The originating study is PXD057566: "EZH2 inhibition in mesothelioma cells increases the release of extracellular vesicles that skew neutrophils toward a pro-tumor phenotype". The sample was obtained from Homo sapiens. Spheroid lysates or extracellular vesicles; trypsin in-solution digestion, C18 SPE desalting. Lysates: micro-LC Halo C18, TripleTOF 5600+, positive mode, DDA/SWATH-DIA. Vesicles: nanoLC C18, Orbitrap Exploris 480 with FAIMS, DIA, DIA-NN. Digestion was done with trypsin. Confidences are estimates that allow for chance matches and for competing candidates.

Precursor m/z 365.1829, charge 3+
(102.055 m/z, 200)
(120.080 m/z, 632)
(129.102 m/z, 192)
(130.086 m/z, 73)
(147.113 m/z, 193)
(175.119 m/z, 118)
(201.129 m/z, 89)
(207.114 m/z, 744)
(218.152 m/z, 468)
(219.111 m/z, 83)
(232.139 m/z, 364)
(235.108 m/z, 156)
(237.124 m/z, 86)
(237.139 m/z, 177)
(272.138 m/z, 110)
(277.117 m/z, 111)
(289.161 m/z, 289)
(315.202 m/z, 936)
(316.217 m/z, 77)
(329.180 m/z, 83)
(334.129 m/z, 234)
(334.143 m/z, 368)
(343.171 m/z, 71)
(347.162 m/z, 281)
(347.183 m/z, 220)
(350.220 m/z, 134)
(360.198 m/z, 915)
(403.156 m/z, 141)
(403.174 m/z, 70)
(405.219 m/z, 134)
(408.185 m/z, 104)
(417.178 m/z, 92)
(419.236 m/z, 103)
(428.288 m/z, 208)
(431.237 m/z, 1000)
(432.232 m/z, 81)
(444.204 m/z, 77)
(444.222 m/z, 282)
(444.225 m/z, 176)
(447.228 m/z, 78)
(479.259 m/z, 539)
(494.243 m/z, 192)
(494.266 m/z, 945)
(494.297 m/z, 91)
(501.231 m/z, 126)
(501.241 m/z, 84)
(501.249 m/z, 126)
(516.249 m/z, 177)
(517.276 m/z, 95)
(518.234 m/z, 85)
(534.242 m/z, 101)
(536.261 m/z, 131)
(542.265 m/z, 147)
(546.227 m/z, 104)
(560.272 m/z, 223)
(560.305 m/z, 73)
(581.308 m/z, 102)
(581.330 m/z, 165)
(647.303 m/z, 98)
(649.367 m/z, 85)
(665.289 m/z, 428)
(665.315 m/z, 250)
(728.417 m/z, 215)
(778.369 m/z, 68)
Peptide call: FADLSEAANR
How sure: 0.99
Modifications: none
Elemental formula: C46H72N14O17
Precursor mass error: +6.3 ppm
Share of listed intensity explained: 31%
Backbone bonds with an ion: 8 of 9
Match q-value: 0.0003
Protein match: Vimentin (VIM, P08670)
Protein positions: 295-304
Taxon: Homo sapiens
Observed mass: 1092.527 Da
Ion assignments:
102.055,Imm-E
120.080,Imm-F
175.119,y1
219.111,b2
272.138,y2-NH3
289.161,y2
334.143,b3
343.171,y3-NH3
360.198,y3
431.237,y4
447.228,b4
516.249,b5-H2O
542.265,y5-H2O
560.272,y5
647.303,y6